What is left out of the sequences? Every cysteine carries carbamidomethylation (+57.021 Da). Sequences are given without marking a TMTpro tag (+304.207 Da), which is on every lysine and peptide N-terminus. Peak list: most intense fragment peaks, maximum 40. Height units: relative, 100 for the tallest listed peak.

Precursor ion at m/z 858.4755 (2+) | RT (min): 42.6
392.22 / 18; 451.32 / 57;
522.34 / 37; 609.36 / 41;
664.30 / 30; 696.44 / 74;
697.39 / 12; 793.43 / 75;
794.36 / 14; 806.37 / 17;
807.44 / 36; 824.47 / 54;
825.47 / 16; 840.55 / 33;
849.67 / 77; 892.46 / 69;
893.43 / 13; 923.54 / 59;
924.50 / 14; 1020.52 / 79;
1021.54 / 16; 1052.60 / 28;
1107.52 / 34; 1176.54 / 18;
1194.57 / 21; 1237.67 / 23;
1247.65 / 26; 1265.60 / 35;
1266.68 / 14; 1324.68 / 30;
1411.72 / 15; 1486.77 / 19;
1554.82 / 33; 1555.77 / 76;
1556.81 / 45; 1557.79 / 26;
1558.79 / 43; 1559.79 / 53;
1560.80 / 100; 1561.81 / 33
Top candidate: SSGQEVQSSAK, probability 99%
PTMs: only the fixed ones | Elemental formula: C59[13C]14H124N16[15N]4O26 | Source protein: Keratin, type I cytoskeletal 9 (KRT9, P35527) | Protein positions: 358-368
Annotation: 522.34 y2 | 609.36 y3 | 696.44 y4 | 824.47 y5 | 923.54 y6 | 1052.60 y7 | 1237.67 y9 | 1324.68 y10 | 392.22 b1 | 664.30 b4 | 793.43 b5 | 892.46 b6 | 1020.52 b7 | 1107.52 b8 | 1194.57 b9 | 1265.60 b10 | 806.37 y5-H2O | 1176.54 b9-H2O | 1247.65 b10-H2O | 451.32 y1 or a2 | 849.67 p-H2O^2 | 697.39 y4+i | 794.36 b5+i | 825.47 y5+i | 893.43 b6+i | 924.50 y6+i | 1021.54 b7+i | 1266.68 b10+i

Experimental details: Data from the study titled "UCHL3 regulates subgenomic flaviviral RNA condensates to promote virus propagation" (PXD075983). The specimen is from Homo sapiens. Experimental condition: strain: HEK293; material: streptavidin pulldown of cell lysate; extract: biotinylated proteins (BASU proximity labelling, streptavidin enrichment); mixed conditions: ZIKV sfRNA-BoxB or control RNA motif, Zika virus or mock infection. The sample was digested using trypsin. Mass spectrometer Q Exactive HF, fragmentation CID. Fragment tolerance: 0.5 m/z.